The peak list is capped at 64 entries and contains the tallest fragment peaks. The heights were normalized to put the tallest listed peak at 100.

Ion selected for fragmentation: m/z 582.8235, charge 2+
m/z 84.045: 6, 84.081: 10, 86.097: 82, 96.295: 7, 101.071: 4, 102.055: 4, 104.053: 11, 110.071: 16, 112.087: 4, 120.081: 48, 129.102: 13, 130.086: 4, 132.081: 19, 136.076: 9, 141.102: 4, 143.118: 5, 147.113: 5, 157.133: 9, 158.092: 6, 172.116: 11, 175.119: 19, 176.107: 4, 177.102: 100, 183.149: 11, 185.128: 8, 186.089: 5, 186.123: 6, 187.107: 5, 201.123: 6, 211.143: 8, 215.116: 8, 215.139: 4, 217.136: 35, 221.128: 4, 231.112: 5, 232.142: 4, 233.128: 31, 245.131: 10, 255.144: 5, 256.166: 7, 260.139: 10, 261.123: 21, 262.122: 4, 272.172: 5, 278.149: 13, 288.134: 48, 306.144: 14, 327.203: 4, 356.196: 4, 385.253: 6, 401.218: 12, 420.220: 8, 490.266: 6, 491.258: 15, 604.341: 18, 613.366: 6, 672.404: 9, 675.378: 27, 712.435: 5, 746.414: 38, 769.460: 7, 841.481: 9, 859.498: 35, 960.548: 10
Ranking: {"(+57.02)-FTLAALASTGR": "85%", "other": "15%"}
PTMs: carbamidomethylation on the N-terminus | Chemical formula: C51H85N15O16 | Theoretical neutral mass: 1163.6299 Da | Precursor mass error: +2.2 ppm | Share of listed intensity explained: 62% | Measured neutral mass: 1163.632 Da
Peaks accounted for: 86.097 [imm(L/I)]; 112.087 [imm(R-NH3)]; 120.081 [imm(F)]; 157.133 [internal LA-CO]; 158.092 [y1-NH3]; 175.119 [y1]; 177.102 [a1]; 185.128 [internal LA]; 215.116 [y2-NH3]; 215.139 [internal TL]; 232.142 [y2]; 256.166 [internal LAA]; 278.149 [a2]; 288.134 [b2-H2O]; 306.144 [b2]; 327.203 [internal AALA]; 401.218 [b3-H2O]; 420.220 [y4]; 490.266 [b4]; 491.258 [y5]; 604.341 [y6]; 675.378 [y7]; 746.414 [y8]; 841.481 [y9-H2O]; 859.498 [y9]; 960.548 [y10]

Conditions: Origin (species): Escherichia coli. The peptides come from proteins digested with trypsin. Spectra were recorded on Q Exactive using HCD fragmentation.